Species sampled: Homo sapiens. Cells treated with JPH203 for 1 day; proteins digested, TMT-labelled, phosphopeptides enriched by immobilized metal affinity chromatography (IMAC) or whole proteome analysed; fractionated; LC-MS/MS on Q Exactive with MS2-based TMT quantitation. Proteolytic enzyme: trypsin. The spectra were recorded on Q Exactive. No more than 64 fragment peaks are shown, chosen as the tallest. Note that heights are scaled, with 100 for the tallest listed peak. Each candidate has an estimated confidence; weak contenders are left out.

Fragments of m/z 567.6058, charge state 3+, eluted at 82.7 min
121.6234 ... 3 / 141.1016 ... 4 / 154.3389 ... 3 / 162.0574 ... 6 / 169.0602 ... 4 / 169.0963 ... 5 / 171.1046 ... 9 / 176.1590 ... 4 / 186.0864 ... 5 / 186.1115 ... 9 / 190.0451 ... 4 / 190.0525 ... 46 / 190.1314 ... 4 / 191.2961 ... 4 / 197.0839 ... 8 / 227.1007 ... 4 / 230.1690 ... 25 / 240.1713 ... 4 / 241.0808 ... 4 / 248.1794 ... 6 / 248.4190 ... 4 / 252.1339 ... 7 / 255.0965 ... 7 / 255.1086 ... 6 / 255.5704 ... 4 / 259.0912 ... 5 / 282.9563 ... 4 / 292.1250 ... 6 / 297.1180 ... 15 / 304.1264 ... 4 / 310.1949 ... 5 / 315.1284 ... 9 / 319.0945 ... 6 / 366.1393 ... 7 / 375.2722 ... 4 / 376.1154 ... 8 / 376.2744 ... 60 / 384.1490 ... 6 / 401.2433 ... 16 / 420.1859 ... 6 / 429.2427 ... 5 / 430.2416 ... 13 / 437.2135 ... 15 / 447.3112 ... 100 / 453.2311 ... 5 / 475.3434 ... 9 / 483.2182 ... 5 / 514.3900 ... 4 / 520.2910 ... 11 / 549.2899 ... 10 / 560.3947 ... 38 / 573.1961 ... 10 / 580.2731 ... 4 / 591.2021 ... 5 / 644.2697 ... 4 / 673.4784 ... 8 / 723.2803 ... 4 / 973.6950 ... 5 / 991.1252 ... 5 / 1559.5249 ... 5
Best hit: [+42.0106]-M[+15.9949]EGQS[+79.9663]VEELLAK[+229.1629]
Conf.: 99%
Runners-up: none in contention
Modifications: acetylation on the N-terminus, oxidation on M1, phosphorylation on S5 and a TMT 6/10/11-plex tag on K12
Theoretical neutral mass: 1699.7943 Da
Precursor mass error: +0.8 ppm
Explained intensity: 57%
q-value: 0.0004
Taxon: Homo sapiens
Precursor neutral mass: 1699.796 Da
Residues the ladder does not order: Q4-E8
Peak identities: [(162.0574, "a1"), (186.0864, "internal GQ"), (190.0525, "b1"), (230.1690, "cleaved tag"), (241.0808, "internal EE-H2O"), (255.0965, "b2-CH4SO"), (259.0912, "internal EE"), (297.1180, "internal EGQ-H2O"), (315.1284, "internal EGQ"), (319.0945, "b2"), (376.1154, "b3"), (376.2744, "y1"), (447.3112, "y2"), (560.3947, "y3"), (573.1961, "b5-H3PO4"), (673.4784, "y4")]